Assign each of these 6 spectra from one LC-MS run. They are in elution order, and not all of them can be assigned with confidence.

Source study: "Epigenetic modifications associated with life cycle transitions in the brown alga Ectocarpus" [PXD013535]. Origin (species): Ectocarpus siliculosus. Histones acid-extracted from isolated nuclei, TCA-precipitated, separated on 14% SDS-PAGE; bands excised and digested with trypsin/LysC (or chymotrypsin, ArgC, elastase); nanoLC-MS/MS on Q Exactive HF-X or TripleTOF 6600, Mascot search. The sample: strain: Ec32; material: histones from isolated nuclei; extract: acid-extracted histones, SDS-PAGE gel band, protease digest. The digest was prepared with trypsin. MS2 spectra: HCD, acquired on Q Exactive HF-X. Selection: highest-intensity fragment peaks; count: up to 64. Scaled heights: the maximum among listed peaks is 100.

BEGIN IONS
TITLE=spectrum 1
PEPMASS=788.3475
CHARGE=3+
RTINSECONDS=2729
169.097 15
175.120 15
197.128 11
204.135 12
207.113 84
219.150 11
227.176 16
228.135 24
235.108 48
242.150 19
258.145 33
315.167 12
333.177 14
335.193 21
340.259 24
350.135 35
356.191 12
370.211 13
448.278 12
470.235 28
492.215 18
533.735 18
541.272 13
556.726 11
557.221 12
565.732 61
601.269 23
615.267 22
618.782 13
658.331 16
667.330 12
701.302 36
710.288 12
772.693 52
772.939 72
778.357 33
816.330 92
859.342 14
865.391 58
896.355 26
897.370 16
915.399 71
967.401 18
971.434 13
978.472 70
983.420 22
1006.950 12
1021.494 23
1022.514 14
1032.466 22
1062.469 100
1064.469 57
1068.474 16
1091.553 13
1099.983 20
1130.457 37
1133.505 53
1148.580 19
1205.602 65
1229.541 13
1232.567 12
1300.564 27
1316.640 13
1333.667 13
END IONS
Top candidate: YADAYRNEM(+15.99)VAFVDC(+57.02)AHEGK as its M+1 isotope
ID confidence: 99%
Other contenders: none found
Cleavages seen: 15 of 19
Neutral mass: 2362.021 Da (M+1 peak)
Order taken from the database: Y5-E8, G19-K20
Peak assignments: {"204.135": "y2 +GK", "333.177": "y3 +E", "470.235": "y4 +H", "541.272": "y5 +A", "701.302": "y6 +C(+57.02)", "816.330": "y7 +D", "915.399": "y8 +V", "1062.469": "y9 +F", "1133.505": "y10 +A", "1232.567": "y11 +V", "971.434": "y16++", "1006.950": "y17++ +A", "1064.469": "y18++ +D", "1099.983": "y19++ +A", "235.108": "b2 +YA", "350.135": "b3 +D", "983.420": "b8", "492.215": "b8++", "1130.457": "b9 +M(+15.99)", "565.732": "b9++", "615.267": "b10++ +V", "1300.564": "b11 +A", "315.167": "y3-H2O", "1032.466": "y18-CH4SO++", "556.726": "b9-H2O++", "557.221": "b9-NH3++", "207.113": "a2"}

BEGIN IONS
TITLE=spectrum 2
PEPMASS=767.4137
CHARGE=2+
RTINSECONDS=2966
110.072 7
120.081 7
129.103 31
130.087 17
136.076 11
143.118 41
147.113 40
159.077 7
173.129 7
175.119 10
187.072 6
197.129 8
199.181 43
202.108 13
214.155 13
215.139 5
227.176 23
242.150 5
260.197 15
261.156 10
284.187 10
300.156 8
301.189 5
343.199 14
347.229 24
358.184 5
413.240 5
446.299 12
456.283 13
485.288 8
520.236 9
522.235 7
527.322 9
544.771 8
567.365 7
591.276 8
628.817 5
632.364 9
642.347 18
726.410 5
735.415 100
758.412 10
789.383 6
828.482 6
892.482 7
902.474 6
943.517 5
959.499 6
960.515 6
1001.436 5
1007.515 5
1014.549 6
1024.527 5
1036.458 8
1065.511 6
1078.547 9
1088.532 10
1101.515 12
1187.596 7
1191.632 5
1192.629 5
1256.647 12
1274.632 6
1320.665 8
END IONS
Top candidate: AK(+14.02)ELADM(+15.99)IGEVSIK
ID confidence: 90%
Other contenders: none found
Cleavages seen: 11 of 13
Neutral mass: 1532.813 Da
Order taken from the database: A1-K2, G9-E10
Peak assignments: {"147.113": "y1 +K", "260.197": "y2 +I", "347.229": "y3 +S", "446.299": "y4 +V", "632.364": "y6 +GE", "892.482": "y8 +M(+15.99)I", "1007.515": "y9 +D", "1078.547": "y10 +A", "1191.632": "y11 +L", "1320.665": "y12 +E", "214.155": "b2 +AK(+14.02)", "343.199": "b3 +E", "456.283": "b4 +L", "527.322": "b5 +A", "642.347": "b6 +D", "789.383": "b7 +M(+15.99)", "902.474": "b8 +I", "1088.532": "b10 +GE", "544.771": "b10++", "1187.596": "b11 +V", "1274.632": "b12 +S", "129.103": "y1-H2O", "130.087": "y1-NH3", "828.482": "y8-CH4SO", "943.517": "y9-CH4SO", "1014.549": "y10-CH4SO", "197.129": "b2-NH3", "1024.527": "b10-CH4SO", "628.817": "b12-H2O++", "735.415": "p-CH4SO++", "758.412": "p-H2O++", "300.156": "int LAD", "1192.629": "y11 13C"}

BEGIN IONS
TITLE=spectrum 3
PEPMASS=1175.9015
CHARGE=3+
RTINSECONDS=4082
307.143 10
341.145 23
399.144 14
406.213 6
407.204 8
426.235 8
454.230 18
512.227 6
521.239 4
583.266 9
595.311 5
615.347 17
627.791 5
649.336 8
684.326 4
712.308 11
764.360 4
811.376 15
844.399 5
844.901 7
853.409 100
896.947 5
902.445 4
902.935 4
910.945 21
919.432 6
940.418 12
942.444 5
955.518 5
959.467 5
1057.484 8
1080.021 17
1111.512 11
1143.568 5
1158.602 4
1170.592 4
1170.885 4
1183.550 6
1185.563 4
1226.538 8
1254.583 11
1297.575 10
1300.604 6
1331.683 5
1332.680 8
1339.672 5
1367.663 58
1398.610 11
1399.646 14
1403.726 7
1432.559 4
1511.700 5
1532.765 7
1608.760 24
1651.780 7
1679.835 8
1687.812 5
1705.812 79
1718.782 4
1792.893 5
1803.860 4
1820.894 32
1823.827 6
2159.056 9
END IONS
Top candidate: SHC(+71.04)IAEVEKDAIPENLPPLTADFAEDKDVC(+57.02)K
ID confidence: 70%
Other contenders: none found
Neutral mass: 3524.683 Da
Peak assignments: {"307.143": "y2 +C(+57.02)K", "406.213": "y3 +V", "521.239": "y4 +D", "649.336": "y5 +K", "764.360": "y6 +D", "1111.512": "y9 +FAE", "1226.538": "y10 +D", "1297.575": "y11 +A", "1398.610": "y12 +T", "1511.700": "y13 +L", "1608.760": "y14 +P", "1705.812": "y15 +P", "853.409": "y15++", "1080.021": "y19++", "399.144": "b3 +SHC(+71.04)", "512.227": "b4 +I", "583.266": "b5 +A", "712.308": "b6 +E", "811.376": "b7 +V", "940.418": "b8 +E", "1183.550": "b10 +KD", "1254.583": "b11 +A", "627.791": "b11++", "1367.663": "b12 +I", "1820.894": "b16", "910.945": "b16++", "959.467": "b17++ +P", "1687.812": "y15-H2O", "844.399": "y15-H2O++", "844.901": "y15-NH3++", "1803.860": "b16-NH3", "1339.672": "a12", "1792.893": "a16", "341.145": "int PEN", "454.230": "int IPEN", "595.311": "int PPLTAD"}

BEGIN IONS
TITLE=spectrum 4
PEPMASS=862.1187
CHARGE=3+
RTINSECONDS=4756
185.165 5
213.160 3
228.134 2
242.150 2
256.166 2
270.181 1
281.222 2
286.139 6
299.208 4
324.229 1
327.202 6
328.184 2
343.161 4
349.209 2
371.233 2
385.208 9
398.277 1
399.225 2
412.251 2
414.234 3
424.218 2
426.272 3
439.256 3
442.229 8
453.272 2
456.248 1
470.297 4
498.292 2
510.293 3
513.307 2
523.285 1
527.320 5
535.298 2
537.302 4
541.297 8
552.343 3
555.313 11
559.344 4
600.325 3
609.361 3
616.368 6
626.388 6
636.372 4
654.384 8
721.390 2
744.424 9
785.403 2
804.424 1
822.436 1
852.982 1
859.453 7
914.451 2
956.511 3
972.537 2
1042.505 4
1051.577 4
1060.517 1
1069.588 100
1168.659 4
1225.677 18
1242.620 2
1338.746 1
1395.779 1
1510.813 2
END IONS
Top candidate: AVLQITSDGAPSALSIQENAW(+15.99)GLAR
ID confidence: 35%
Other contenders: none found
Neutral mass: 2583.334 Da
Peak assignments: {"1060.517": "y9", "412.251": "b4", "626.388": "b6 +IT", "956.511": "b10", "914.451": "y8-H2O", "1042.505": "y9-H2O", "1242.620": "y11-H2O", "609.361": "b6-NH3"}

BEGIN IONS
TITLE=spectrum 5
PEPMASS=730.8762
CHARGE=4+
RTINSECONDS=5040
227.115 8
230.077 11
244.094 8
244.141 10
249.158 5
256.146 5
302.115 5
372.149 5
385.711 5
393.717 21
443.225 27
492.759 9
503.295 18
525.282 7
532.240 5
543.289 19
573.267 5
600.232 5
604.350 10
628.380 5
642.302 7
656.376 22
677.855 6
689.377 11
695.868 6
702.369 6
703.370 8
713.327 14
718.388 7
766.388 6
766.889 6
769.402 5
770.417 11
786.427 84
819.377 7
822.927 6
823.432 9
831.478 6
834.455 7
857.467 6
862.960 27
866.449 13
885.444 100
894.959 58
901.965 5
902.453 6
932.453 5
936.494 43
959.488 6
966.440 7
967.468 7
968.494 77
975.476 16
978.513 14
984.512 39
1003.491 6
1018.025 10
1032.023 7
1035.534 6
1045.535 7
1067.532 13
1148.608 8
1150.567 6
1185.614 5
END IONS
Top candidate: SRPTTINDVFGSIEREM(+15.99)LAPWGLASR as its M+1 isotope
ID confidence: 99%
Other contenders: none found
Cleavages seen: 16 of 25
Neutral mass: 2919.476 Da (M+1 peak)
Order taken from the database: S1-R2, P3-T5, E14-E16, G22-R26
Peak assignments: {"503.295": "y5", "689.377": "y6 +W", "786.427": "y7 +P", "393.717": "y7++", "857.467": "y8 +A", "766.388": "y13++", "822.927": "y14++ +I", "866.449": "y15++ +S", "894.959": "y16++ +G", "968.494": "y17++ +F", "1018.025": "y18++ +V", "244.141": "b2 +SR", "543.289": "b5 +PTT", "656.376": "b6 +I", "770.417": "b7 +N", "385.711": "b7++", "885.444": "b8 +D", "443.225": "b8++", "984.512": "b9 +V", "492.759": "b9++", "901.965": "b16++", "975.476": "b17++ +M(+15.99)", "1032.023": "b18++ +L", "1067.532": "b19++ +A", "769.402": "y7-NH3", "862.960": "y16-CH4SO++", "936.494": "y17-CH4SO++", "959.488": "y17-H2O++", "227.115": "b2-NH3", "525.282": "b5-H2O", "628.380": "a6", "230.077": "int ND", "766.889": "y13++ 13C", "823.432": "y14++ 13C"}

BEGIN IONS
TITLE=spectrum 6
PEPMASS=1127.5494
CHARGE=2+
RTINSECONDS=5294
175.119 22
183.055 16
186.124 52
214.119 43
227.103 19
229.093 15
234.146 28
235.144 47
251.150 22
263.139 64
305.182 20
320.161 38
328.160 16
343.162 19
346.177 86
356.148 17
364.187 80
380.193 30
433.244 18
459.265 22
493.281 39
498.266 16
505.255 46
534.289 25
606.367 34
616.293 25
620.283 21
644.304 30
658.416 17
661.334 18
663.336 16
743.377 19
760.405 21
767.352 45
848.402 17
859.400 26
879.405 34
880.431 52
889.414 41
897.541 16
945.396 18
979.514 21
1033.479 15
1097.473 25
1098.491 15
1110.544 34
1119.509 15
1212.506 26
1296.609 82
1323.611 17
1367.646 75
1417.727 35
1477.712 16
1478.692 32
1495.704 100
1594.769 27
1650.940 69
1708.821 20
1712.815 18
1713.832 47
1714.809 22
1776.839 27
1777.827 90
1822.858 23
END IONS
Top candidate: YVTIPEEVLDM(+15.99)VQEEDLSK as its M+1 isotope
ID confidence: 65%
Other contenders: none found
Neutral mass: 2253.084 Da (M+1 peak)
Peak assignments: {"234.146": "y2 +SK", "848.402": "y7", "1776.839": "y15", "263.139": "b2 +YV", "364.187": "b3 +T", "767.352": "y13-NH3++", "346.177": "b3-H2O", "459.265": "b4-H2O", "235.144": "a2"}